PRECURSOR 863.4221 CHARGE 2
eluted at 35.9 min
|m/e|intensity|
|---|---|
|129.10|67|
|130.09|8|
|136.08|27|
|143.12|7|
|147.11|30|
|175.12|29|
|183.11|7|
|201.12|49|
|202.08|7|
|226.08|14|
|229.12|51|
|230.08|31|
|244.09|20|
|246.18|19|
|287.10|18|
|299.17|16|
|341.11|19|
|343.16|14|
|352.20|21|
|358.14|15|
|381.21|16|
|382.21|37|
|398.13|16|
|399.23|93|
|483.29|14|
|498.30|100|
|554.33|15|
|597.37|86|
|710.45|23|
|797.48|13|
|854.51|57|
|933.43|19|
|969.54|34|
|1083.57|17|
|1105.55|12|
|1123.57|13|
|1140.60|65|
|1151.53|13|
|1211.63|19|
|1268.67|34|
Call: VENDGAGNDGSLVVH[+15.9949]VK
P(correct): 90%
PTMs: oxidation on H15
Elemental formula: C71H116N22O28
Theoretical neutral mass: 1724.8329 Da
Bonds covered: 14 of 16
Labelled peaks:
m/z 129.10: y1-H2O
m/z 130.09: y1-NH3
m/z 147.11: y1
m/z 201.12: a2
m/z 202.08: int ND-CO
m/z 226.08: int EN-H2O
m/z 229.12: b2
m/z 230.08: int ND
m/z 244.09: int EN
m/z 246.18: y2
m/z 287.10: int NDG
m/z 343.16: b3
m/z 352.20: int VVH[+15.9949]
m/z 358.14: int NDGA
m/z 382.21: y3-NH3
m/z 399.23: y3
m/z 498.30: y4
m/z 597.37: y5
m/z 710.45: y6
m/z 797.48: y7
m/z 854.51: y8
m/z 969.54: y9
m/z 1083.57: y10
m/z 1123.57: y11-NH3
m/z 1140.60: y11
m/z 1211.63: y12

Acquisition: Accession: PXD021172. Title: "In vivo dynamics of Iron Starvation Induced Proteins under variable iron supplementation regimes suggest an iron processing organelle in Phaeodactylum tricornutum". Species of origin: Phaeodactylum tricornutum. The sample: material: cells. Digestion enzyme: trypsin. Instrument = Q Exactive Plus.